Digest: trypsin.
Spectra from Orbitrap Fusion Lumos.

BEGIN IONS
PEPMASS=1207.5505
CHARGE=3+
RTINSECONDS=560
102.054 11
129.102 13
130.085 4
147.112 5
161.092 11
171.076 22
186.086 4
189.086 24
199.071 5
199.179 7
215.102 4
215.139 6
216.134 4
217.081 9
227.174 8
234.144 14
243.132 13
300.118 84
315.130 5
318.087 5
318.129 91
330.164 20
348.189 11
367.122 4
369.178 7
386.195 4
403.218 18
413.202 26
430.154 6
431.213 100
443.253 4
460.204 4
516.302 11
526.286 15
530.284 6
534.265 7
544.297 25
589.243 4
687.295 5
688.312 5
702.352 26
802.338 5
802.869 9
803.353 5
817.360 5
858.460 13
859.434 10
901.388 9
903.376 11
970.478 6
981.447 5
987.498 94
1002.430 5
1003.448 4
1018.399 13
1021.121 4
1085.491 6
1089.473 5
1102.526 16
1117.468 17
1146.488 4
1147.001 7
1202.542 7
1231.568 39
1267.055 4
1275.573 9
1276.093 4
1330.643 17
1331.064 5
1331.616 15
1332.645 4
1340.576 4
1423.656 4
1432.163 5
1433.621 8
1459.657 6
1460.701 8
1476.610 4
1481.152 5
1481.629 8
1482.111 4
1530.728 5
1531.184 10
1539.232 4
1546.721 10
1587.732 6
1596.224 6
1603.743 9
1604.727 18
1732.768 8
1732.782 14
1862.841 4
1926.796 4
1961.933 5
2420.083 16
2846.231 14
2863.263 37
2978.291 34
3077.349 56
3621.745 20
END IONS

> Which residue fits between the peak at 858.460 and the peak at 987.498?
Difference 129.038, in line with glutamate (E) (residue mass 129.043).

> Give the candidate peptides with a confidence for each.
TSELIVDGQEEKDTDVEEGSEVEDERPAWNSK, probability 0.99

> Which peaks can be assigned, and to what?
102.054 imm. E; 129.102 y_1-H2O; 130.085 y_1-NH3; 147.112 y_1; 161.092 a_2; 171.076 b_2-H2O; 186.086 internal GQ; 189.086 b_2; 199.071 internal SE-H2O; 199.179 internal LI-CO; 215.102 internal VD; 215.139 internal EL-CO; 216.134 y_2-H2O; 217.081 internal SE; 227.174 internal LI; 234.144 y_2; 243.132 internal EL; 300.118 b_3-H2O; 315.130 internal GQE; 318.129 b_3; 330.164 internal SEL; 348.189 y_3; 403.218 a_4; 413.202 b_4-H2O; 430.154 internal DGQE; 431.213 b_4; 443.253 internal SELI; 460.204 internal KDTD; 516.302 a_5; 526.286 b_5-H2O; 534.265 y_4; 544.297 b_5; 702.352 y_6; 858.460 y_7; 970.478 y_8-NH3; 987.498 y_8; 1085.491 y_9-NH3; 1102.526 y_9; 1146.488 y_20++; 1231.568 y_10; 1330.643 y_11; 1331.064 y_23-NH3++; 1459.657 y_12; 1481.152 y_26-NH3++; 1546.721 y_13; 1603.743 y_14; 1732.782 y_15; 2420.083 y_21; 2846.231 y_25-NH3; 2863.263 y_25; 2978.291 y_26; 3077.349 y_27

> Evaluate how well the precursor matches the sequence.
The deviation from the calculated m/z of 1207.5501 is +0.3 ppm.

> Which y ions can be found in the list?
y1, y2, y3, y4, y6, y7, y8, y9, y10, y11, y12, y13, y14, y15, y20, y21, y25, y26 and y27.